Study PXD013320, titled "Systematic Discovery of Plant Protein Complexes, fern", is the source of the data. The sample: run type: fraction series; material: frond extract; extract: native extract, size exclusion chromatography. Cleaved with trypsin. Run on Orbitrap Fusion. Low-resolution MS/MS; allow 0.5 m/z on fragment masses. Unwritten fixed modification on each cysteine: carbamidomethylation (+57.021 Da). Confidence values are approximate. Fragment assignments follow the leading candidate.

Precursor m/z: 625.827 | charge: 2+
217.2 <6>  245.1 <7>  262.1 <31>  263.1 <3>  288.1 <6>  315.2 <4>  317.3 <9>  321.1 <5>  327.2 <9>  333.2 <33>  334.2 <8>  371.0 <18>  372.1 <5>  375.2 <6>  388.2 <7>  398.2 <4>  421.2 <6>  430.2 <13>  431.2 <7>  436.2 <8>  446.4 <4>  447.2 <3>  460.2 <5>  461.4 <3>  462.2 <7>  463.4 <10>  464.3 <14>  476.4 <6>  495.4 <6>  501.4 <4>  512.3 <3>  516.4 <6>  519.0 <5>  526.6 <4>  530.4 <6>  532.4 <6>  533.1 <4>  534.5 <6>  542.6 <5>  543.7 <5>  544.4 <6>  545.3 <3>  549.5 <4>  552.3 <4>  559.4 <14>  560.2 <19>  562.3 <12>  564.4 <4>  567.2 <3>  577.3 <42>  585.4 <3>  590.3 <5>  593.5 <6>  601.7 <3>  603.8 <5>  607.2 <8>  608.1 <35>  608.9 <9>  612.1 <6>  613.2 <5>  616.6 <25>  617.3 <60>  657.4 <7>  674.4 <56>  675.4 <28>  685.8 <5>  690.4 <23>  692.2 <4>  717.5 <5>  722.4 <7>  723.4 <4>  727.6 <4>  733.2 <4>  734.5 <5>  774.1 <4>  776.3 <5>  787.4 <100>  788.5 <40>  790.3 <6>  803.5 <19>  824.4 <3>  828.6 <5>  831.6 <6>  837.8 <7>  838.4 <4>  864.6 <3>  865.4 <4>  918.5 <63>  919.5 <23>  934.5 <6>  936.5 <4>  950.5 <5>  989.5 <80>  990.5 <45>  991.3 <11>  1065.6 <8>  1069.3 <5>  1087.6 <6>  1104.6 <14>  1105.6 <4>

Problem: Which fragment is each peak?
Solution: y3 +GIK (317.3), y4 +L (430.2), y5 +E (559.4), y6 +D (674.4), y7 +L (787.4), y8 +M (918.5), y9 +A (989.5), b2 +FN (262.1), b3 +A (333.2), b4 +M (464.3), b5 +L (577.3), b6 +D (692.2), b8 +EL (934.5), b10 +GI (1104.6), y6-NH3 (657.4), b2-NH3 (245.1), b3-H2O (315.2), b5-NH3 (560.2), a4 (436.2), parent-H2O++ (616.6), y6 M+1 (675.4), y7 M+1 (788.5), y8 M+1 (919.5), y9 M+1 (990.5), b10 M+1 (1105.6)

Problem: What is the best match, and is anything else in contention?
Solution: {"FNAMLDELGIK": "very strong"}

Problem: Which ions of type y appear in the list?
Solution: y3, y4, y5, y6, y7, y8 and y9.